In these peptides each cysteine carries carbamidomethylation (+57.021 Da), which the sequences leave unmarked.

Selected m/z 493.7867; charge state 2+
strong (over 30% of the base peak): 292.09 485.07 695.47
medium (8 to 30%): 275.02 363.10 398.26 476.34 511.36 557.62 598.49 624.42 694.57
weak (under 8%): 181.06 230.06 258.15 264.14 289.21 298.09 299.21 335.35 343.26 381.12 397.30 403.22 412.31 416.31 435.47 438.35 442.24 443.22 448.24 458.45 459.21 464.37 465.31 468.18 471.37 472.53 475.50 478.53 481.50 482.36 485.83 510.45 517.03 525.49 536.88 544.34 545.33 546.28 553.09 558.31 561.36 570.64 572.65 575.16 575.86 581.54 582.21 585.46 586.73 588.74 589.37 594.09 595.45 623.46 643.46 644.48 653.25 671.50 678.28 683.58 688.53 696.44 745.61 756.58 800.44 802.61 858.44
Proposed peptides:
* YQALLVNR[Label:13C(6)15N(4)], firm, 99%
Modifications: a heavy SILAC label on R8
Chemical formula: C38[13C]6H73N9[15N]4O12
Explained intensity: 69%
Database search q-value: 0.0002
Source protein: Diaminopimelate decarboxylase (lysA, A0A0H3KCP4)
Species: Staphylococcus aureus
Stretches of unproven order: N7-R8
Ion assignments: 275.02 [b2-NH3], 292.09 [b2], 299.21 [y2], 335.35 [a3], 363.10 [b3], 398.26 [y3], 412.31 [y7 2+], 448.24 [a4], 476.34 [b4], 485.07 [parent-H2O 2+], 511.36 [y4], 561.36 [a5], 589.37 [b5], 624.42 [y5], 688.53 [b6], 695.47 [y6], 696.44 [y6 M+1]

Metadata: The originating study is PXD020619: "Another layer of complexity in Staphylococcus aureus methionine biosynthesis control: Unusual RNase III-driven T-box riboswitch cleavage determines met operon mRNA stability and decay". Sample species: Staphylococcus aureus subsp. aureus str. Newman. The enzyme used for digestion was trypsin. The method of fragmentation was CID. Fragments were measured at unit resolution, so match them within 0.5 m/z.